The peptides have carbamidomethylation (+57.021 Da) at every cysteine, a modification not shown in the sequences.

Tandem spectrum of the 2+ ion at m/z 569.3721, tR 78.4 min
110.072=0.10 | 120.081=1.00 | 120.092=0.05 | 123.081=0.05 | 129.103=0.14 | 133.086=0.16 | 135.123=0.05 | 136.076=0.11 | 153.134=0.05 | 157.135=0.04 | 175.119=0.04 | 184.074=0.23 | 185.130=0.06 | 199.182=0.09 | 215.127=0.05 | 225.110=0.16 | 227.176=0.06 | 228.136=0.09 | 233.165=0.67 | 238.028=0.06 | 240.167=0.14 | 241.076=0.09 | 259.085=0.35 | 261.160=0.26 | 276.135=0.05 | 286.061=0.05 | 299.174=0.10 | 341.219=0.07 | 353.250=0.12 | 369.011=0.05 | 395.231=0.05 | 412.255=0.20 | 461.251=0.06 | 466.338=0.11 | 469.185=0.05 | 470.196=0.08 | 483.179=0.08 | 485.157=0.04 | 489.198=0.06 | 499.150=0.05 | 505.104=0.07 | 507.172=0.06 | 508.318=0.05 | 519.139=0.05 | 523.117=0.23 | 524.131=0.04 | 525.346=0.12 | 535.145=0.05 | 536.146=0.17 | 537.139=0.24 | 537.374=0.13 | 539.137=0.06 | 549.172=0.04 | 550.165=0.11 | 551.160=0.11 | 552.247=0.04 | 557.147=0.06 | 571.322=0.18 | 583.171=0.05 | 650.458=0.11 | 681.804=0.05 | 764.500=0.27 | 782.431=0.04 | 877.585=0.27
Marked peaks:
- y1+ +K[Label:13C(6)], 153.134
- y2+ +S, 240.167
- y3+ +I, 353.250
- y4+ +I, 466.338
- y5+ +A, 537.374
- y6+ +L, 650.458
- y7+ +N, 764.500
- y8+ +L, 877.585
- b2+ +FL, 261.160
- y1-H2O+, 135.123
- a2+, 233.165
- int NLA, 299.174
- int LLN, 341.219
- int LNLA, 412.255
- imm F, 120.081
Sequences that fit:
* FLLNLAIISK[Label:13C(6)] - 0.99
Molecular formula: C49[13C]6H94N12O13; Error: +2.8 ppm; Matched intensity: 45%; Cleavages seen: 8 of 9; From protein: Long-chain-fatty-acid--CoA ligase 5 (Acsl5, Q8JZR0); Organism: Mus musculus

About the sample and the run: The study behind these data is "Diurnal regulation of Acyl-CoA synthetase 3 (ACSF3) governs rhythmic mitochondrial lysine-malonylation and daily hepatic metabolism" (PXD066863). Organism(s): Mus musculus. Sample details: material: liver; genotype: Acsf3 knockdown (sh-Acsf3); time: 21 hour; extract: anti-malonyl-lysine antibody enrichment; spike-in: heavy SILAC liver reference mix. The proteins were cleaved with trypsin. The measurements used Orbitrap Exploris 480 as the mass spectrometer and HCD for fragmentation.